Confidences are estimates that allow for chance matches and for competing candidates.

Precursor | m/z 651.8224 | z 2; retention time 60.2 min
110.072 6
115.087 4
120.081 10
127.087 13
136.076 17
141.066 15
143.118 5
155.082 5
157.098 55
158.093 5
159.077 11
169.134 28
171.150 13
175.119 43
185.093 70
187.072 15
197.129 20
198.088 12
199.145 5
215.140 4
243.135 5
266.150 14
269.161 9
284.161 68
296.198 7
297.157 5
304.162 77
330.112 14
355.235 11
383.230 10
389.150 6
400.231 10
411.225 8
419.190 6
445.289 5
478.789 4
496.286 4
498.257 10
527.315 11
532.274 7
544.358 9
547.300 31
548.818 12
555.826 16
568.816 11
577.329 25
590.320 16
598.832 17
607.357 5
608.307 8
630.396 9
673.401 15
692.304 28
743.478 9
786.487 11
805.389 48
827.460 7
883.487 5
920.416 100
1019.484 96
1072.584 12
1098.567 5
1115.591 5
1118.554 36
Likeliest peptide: SPVVDLC(cam)LDER
ID confidence: confident, 99%
PTMs: carbamidomethylation on C7; Theoretical neutral mass: 1301.6286 Da; Precursor mass error: +1.3 ppm; Cleavages seen: 10 of 10; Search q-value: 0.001; Peptide ends: one end was not made by the enzyme; Order not shown by the fragments: none
Ions assigned: 157.10 -> a2+, 158.09 -> y1-NH3+, 169.13 -> int(PV-CO), 171.15 -> int(VV-CO), 175.12 -> y1+, 185.09 -> b2+, 197.13 -> int(PV), 199.15 -> int(VV), 266.15 -> b3-H2O+, 284.16 -> b3+, 296.20 -> int(PVV), 304.16 -> y2+, 355.24 -> a4+, 383.23 -> b4+, 389.15 -> int(DLC(cam)), 411.23 -> int(PVVD), 419.19 -> y3+, 498.26 -> b5+, 532.27 -> y4+, 608.31 -> y10++, 692.30 -> y5+, 805.39 -> y6+, 920.42 -> y7+, 1019.48 -> y8+, 1118.55 -> y9+

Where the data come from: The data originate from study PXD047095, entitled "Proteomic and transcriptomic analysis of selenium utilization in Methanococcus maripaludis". This one is from Methanococcus maripaludis. Conditions of this sample: strain: JJ (DSM 2067); genome: CP026606; material: cells; medium: McSe medium. Proteolysis was carried out with trypsin. Acquired on Q Exactive with HCD.